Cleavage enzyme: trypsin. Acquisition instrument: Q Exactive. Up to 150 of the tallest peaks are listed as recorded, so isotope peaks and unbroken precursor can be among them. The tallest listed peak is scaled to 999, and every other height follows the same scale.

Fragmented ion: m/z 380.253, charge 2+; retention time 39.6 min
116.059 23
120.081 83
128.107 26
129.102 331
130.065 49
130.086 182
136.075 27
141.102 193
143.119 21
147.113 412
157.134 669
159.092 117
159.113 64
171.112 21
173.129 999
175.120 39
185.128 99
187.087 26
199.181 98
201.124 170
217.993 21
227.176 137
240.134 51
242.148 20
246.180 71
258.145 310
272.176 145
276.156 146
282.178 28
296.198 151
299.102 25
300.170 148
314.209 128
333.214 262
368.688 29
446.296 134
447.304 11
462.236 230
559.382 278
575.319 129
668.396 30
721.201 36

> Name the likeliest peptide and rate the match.
SLLLSVK - fairly confident, 95%

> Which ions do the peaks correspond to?
129.102: y1-H2O; 130.086: y1-NH3; 147.113: y1; 173.129: a2; 199.181: int LL-CO; 201.124: b2; 227.176: int LL; 246.180: y2; 296.198: b3-H2O; 314.209: b3; 333.214: y3; 446.296: y4; 559.382: y5

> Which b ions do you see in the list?
b2 and b3.